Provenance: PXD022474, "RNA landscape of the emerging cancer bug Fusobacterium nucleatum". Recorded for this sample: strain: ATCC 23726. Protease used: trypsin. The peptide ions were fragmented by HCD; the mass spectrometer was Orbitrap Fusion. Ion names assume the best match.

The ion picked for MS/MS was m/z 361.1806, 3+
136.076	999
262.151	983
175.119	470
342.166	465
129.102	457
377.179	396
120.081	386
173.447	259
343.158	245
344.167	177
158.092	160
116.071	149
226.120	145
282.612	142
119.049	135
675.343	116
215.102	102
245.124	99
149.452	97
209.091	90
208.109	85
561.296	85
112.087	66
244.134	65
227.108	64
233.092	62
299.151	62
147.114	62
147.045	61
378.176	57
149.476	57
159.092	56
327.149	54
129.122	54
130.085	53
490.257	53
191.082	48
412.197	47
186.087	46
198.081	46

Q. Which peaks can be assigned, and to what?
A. {"y1": 175.12, "y2": 262.15, "y3": 377.18, "y5": 561.30, "y6": 675.34, "y1-NH3": 158.09, "y2-NH3": 245.12, "NA internal": 186.09, "imm(R-NH3)": 112.09, "imm(Y)": 136.08}

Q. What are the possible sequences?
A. YDKNALDSR
Estimated probability: 0.99

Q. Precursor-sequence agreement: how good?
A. m/z (calc) = 361.1806; error = 0.0 ppm.

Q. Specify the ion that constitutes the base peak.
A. m/z 136.076: imm(Y), the immonium ion of tyrosine.